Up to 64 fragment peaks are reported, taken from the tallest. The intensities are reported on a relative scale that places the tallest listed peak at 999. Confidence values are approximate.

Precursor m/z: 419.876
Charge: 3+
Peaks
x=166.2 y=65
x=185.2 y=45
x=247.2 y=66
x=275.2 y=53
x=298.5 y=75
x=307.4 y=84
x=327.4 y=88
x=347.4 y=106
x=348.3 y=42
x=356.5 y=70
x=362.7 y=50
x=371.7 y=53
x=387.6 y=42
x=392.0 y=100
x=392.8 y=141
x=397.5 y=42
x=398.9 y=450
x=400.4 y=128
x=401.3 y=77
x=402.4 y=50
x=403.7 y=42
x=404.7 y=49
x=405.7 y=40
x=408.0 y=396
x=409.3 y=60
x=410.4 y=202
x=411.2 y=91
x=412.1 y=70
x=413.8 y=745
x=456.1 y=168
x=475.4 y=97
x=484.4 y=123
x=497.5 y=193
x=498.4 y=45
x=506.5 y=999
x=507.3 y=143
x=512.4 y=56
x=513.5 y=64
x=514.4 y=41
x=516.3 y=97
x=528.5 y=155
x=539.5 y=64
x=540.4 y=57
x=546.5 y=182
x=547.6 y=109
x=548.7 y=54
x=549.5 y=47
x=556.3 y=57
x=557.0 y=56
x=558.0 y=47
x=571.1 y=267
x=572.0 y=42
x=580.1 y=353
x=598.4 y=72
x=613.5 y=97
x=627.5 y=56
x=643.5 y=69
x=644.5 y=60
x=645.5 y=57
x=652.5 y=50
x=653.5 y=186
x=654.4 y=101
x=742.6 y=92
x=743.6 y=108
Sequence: VM(ox)TPAEESIHK
Confidence in the match: very strong
Molecular formula: C53H88N14O19S
Calculated monoisotopic mass: 1256.6071 Da
Explained intensity: 32%
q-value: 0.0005
Measured neutral mass: 1256.606 Da
Peaks accounted for:
397.5,y3
484.4,y4
613.5,y5
307.4,y5 2+
742.6,y6
456.1,y8 2+
506.5,y9 2+
580.1,y10 2+
247.2,b2
516.3,b5
497.5,y9-H2O 2+
571.1,y10-H2O 2+

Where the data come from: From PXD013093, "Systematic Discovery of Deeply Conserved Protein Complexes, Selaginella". Organism of origin: Selaginella moellendorffii. Sample details: run type: fraction series; material: green tissue; extract: native protein extract, size exclusion chromatography; fraction: SEC fraction 23. Digestion was done with trypsin. For these measurements the instrument was Orbitrap Fusion Lumos. Fragment m/z values are accurate only to about 0.5.